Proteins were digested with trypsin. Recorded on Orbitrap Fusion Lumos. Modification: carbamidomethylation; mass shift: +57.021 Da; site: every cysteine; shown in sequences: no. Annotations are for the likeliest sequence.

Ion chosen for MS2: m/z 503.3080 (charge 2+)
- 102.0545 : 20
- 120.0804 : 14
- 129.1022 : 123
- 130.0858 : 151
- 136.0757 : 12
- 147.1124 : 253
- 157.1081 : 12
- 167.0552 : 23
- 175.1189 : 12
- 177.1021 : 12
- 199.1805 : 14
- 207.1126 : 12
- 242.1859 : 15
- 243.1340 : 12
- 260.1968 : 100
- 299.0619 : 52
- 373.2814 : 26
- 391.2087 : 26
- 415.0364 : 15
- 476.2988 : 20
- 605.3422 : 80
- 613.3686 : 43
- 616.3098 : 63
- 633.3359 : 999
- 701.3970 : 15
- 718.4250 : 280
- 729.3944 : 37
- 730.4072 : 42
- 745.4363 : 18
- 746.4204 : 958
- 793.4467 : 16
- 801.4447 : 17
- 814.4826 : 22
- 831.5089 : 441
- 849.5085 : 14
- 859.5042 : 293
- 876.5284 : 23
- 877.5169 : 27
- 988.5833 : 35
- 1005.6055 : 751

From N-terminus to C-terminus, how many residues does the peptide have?
8 residues in total.

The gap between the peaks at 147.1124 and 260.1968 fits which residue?
Peak-to-peak difference 113.0844; matches leucine or isoleucine (L/I), residue mass 113.0841.

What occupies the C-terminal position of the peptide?
That is lysine (K).

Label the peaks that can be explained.
y1 = 147.1124, y2 = 260.1968, y3 = 373.2814, y7 = 849.5085, b3 = 391.2087, b5 = 633.3359, b6 = 746.4204, b7 = 859.5042, y1-H2O = 129.1022, y1-NH3 = 130.0858, y2-H2O = 242.1859, b5-NH3 = 616.3098, b6-NH3 = 729.3944, a5 = 605.3422, a6 = 718.4250, a7 = 831.5089, precursor = 1005.6055, LE internal = 243.1340, imm(E) = 102.0545, imm(Y) = 136.0757

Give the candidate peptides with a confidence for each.
RYALELIK
Match confidence: very strong
Runners-up: none in contention

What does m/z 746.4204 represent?
The ion b6 accounts for m/z 746.4204: the first 6 residues (RYALEL), charge 1+.

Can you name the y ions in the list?
y1, y2, y3 and y7.

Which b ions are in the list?
b3, b5, b6 and b7.